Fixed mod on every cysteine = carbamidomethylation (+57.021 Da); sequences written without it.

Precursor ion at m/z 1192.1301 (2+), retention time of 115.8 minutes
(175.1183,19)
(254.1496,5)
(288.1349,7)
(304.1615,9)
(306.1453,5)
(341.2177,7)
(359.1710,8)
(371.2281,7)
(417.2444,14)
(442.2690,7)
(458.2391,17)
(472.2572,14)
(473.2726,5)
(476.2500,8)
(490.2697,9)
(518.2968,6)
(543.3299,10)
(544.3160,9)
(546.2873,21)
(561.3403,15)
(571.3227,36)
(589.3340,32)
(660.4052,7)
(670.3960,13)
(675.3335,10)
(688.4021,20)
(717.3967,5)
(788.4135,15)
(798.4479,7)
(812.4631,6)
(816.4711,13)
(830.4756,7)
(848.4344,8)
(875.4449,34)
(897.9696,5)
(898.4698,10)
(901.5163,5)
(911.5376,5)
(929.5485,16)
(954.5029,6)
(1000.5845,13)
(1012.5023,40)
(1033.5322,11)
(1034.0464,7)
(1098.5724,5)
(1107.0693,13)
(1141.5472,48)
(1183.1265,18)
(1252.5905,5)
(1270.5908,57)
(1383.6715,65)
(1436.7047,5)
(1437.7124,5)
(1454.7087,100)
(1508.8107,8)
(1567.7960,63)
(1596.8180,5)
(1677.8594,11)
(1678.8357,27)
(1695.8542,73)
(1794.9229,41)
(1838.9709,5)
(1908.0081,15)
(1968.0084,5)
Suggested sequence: VAFGTLVQLALEEHSLEEIER
Probability: 99%
Elemental formula: C106H171N27O35
Theoretical neutral mass: 2382.2431 Da
Mass error: +1.1 ppm
Share of listed intensity explained: 89%
Source protein: Glycerol dehydrogenase (gldA, A0ABM5LTC0)
Residues: 311-331
Neutral mass: 2382.246 Da
Stretches of unproven order: V1-A2, G4-T5
Interpreted peaks: [(1454.7087, "y12"), (1695.8542, "y14"), (1383.6715, "y11"), (1567.7960, "y13"), (1270.5908, "y10"), (1141.5472, "y9"), (1794.9229, "y15"), (1012.5023, "y8"), (571.3227, "b6-H2O"), (875.4449, "y7"), (589.3340, "b6"), (1678.8357, "y14-NH3"), (546.2873, "y4"), (688.4021, "b7"), (175.1183, "y1"), (1183.1265, "p-H2O++"), (458.2391, "b5-H2O"), (929.5485, "b9"), (1908.0081, "y16"), (788.4135, "y6"), (561.3403, "a6"), (417.2444, "y3"), (670.3960, "b7-H2O"), (1107.0693, "y19++"), (1000.5845, "b10"), (1033.5322, "y18++"), (1677.8594, "y14-H2O"), (898.4698, "y15++ isotope"), (675.3335, "y5"), (304.1615, "y2"), (848.4344, "y14++"), (476.2500, "b5"), (1508.8107, "b14"), (341.2177, "internal LVQ"), (798.4479, "b8-H2O"), (371.2281, "internal GTLV"), (288.1349, "internal FGT-H2O"), (660.4052, "a7"), (442.2690, "internal TLVQ"), (954.5029, "y16++"), (897.9696, "y15++"), (1437.7124, "y12-H2O isotope"), (911.5376, "b9-H2O"), (1436.7047, "y12-H2O"), (1252.5905, "y10-H2O"), (306.1453, "internal FGT"), (1098.5724, "y19-NH3++")]

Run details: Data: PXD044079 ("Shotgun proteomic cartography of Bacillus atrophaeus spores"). The specimen is from Bacillus atrophaeus ATCC 9372. Experimental condition: strain: ATCC 9372; material: spores; extract: SDS-PAGE single band, trypsin digest. Peptides were generated by digestion with trypsin. Measured on Q Exactive HF.